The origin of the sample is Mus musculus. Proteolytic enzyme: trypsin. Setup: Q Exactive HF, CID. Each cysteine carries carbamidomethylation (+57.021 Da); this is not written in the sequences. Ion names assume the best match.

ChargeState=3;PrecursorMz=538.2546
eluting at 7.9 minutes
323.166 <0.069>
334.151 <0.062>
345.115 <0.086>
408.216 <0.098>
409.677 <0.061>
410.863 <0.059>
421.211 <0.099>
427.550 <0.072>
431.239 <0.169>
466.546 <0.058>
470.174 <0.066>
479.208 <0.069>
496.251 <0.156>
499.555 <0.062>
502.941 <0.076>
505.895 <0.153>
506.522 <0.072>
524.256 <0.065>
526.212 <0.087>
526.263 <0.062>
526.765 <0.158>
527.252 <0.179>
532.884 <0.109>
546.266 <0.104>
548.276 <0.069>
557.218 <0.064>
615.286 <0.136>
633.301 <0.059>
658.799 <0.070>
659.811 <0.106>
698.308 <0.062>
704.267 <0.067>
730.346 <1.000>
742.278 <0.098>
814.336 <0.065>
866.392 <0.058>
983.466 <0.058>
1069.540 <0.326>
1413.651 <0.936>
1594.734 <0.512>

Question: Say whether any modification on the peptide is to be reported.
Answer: No, there is none to report.

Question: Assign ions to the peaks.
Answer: 431.239 y4, 546.266 y5 +D, 633.301 y6 +S, 730.346 y7 +P, 1069.540 y10 +PNK, 615.286 y11++ +C, 658.799 y12++ +S, 1413.651 y13 +P, 421.211 y8-NH3++, 526.263 y10-H2O++, 526.765 y10-NH3++, 526.212 b5-H2O, 866.392 b8-NH3

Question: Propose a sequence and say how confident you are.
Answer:
#1 QAPSCPNKPSDGQAR 0.99

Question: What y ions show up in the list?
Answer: y4, y5, y6, y7, y10, y11, y12 and y13.

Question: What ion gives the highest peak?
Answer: You are looking at y7 at m/z 730.346, which corresponds to the last 7 residues (PSDGQAR), charge 1+.

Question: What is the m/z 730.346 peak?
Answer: m/z 730.346: y7, the last 7 residues (PSDGQAR), charge 1+.